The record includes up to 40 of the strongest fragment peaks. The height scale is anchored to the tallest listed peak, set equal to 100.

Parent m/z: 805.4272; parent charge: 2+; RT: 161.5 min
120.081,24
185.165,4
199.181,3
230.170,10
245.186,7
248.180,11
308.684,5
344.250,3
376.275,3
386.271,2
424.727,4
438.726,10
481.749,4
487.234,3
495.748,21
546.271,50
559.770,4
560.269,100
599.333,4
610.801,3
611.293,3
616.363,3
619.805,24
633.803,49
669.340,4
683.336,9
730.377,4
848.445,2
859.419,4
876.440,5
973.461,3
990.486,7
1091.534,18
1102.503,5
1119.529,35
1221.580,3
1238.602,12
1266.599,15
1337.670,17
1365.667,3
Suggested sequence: (tmt)-RTEMENEFVLI
Conf.: confident
Lower-ranked matches: none in contention
Mods: a TMT 6/10/11-plex tag on the N-terminus
Elemental formula: C68[13C]4H117N16[15N]O22S
Calculated monoisotopic mass: 1608.8384 Da
Precursor mass error: +0.9 ppm
Share of listed intensity explained: 75%
Cleavages seen: 7 of 10
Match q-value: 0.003
Protein match: Keratin, type II cytoskeletal 8 (KRT8, P05787)
Residues: 186-196
Taxon: Homo sapiens
Measured neutral mass: 1608.840 Da
Specificity: one end was not made by the enzyme
Matched peaks:
* 560.269 = b7++
* 633.803 = b8++
* 1119.529 = b7
* 120.081 = Imm-F
* 495.748 = b6++
* 1091.534 = a7
* 1337.670 = a9
* 1266.599 = b8
* 1238.602 = a8
* 230.170 = whole tag
* 438.726 = b5++
* 683.336 = b9++
* 245.186 = y2
* 990.486 = b6
* 1102.503 = b7-NH3
* 876.440 = b5
* 859.419 = b5-NH3
* 599.333 = b3-NH3
* 730.377 = b4-NH3
* 487.234 = b6-NH3++
* 973.461 = b6-NH3
* 616.363 = b3
* 344.250 = y3
* 1365.667 = b9
* 386.271 = b1
* 848.445 = a5

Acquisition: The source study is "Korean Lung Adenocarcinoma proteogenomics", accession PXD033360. Derived from Homo sapiens. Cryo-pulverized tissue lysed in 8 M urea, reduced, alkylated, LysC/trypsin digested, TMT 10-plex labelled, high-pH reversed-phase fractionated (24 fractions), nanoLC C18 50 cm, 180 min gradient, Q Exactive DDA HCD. Cleavage enzyme: trypsin. The measurements used Q Exactive as the mass spectrometer and HCD for fragmentation.